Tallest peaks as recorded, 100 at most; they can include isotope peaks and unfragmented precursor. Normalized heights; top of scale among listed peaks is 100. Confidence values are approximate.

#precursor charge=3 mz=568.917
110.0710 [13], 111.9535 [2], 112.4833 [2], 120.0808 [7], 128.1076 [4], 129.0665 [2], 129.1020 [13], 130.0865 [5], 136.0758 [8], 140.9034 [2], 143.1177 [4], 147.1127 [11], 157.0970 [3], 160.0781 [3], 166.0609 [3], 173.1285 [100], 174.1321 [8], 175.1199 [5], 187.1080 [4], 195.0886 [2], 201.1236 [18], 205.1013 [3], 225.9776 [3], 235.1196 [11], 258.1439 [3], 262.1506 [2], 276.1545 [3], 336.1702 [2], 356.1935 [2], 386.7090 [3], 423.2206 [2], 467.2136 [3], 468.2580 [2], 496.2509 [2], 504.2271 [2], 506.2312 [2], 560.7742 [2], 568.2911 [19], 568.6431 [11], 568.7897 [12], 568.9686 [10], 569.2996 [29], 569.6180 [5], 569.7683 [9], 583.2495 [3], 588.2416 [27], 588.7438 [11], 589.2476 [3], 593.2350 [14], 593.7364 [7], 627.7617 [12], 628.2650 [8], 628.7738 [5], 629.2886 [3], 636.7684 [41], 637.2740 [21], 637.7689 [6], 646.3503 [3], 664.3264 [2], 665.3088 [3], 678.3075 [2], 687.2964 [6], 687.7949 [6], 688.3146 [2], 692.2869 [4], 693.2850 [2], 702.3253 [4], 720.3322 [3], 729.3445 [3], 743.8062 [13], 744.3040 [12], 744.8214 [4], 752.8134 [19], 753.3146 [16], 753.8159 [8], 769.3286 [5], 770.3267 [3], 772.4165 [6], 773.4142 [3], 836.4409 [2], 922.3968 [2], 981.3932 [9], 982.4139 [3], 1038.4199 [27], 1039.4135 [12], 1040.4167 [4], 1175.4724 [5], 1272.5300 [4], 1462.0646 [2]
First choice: SIMTPHGPDGEC(+57.02)FEK
ID confidence: very strong
Monoisotopic mass: 1703.7283 Da | Intensity explained: 63% | Cleavages seen: 11 of 14 | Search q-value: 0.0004 | Observed mass: 1703.729 Da | Termini: one end was not made by the enzyme | Order not fixed by the main ion series: S1-I2, P8-D9, G10-E11
Interpreted peaks: 110.0710: imm. H, 120.0808: imm. F, 129.1020: y1-18, 130.0865: y1-17, 147.1127: y1, 173.1285: a2, 174.1321: a2 isotope, 195.0886: int(HG), 201.1236: b2, 235.1196: int(PH), 258.1439: y2-18, 276.1545: y2, 423.2206: y3, 583.2495: y4, 588.2416: y10^2, 588.7438: y10^2 isotope, 589.2476: y10^2 2nd isotope, 627.7617: y11-18^2, 628.2650: y11-18^2 isotope, 636.7684: y11^2, 637.2740: y11^2 isotope, 687.2964: y12^2, 687.7949: y12^2 isotope, 743.8062: y13-18^2, 744.3040: y13-18^2 isotope, 752.8134: y13^2, 753.3146: y13^2 isotope, 753.8159: y13^2 2nd isotope, 769.3286: y6, 770.3267: y6 isotope, 981.3932: y8, 1038.4199: y9, 1175.4724: y10, 1272.5300: y11

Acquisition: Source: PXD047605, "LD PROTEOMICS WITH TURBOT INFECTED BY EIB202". The sample material stems from Scophthalmus maximus. Proteolysis was carried out with trypsin. MS2 spectra: HCD, acquired on Q Exactive HF.